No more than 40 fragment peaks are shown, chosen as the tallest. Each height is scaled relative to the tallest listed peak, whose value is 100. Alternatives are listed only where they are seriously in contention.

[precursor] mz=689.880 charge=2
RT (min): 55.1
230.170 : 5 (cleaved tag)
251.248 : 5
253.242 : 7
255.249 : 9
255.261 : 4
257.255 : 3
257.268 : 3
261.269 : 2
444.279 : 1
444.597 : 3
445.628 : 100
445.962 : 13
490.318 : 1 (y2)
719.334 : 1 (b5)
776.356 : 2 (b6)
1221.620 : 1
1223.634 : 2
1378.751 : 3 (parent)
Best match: (+229.16)-GSNAC(+57.02)GINK(+229.16)
Certainty: 0.90
Share of listed intensity explained: 7%; Bond coverage: 3 of 8; Neutral mass: 1377.745 Da

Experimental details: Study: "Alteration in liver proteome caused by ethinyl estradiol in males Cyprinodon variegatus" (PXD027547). The sample was taken from Cyprinodon variegatus. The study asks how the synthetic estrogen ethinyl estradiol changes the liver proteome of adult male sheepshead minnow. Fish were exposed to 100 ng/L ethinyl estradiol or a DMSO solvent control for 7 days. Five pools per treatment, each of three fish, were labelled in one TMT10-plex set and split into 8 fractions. Conditions of this sample: run type: fraction series; material: liver; sex: male; TMT mix: 5 ethinyl estradiol 100 ng/L pools and 5 solvent control (DMSO) pools; time: 7 days exposure. The digesting enzyme was trypsin. Data were collected on LTQ Orbitrap Elite.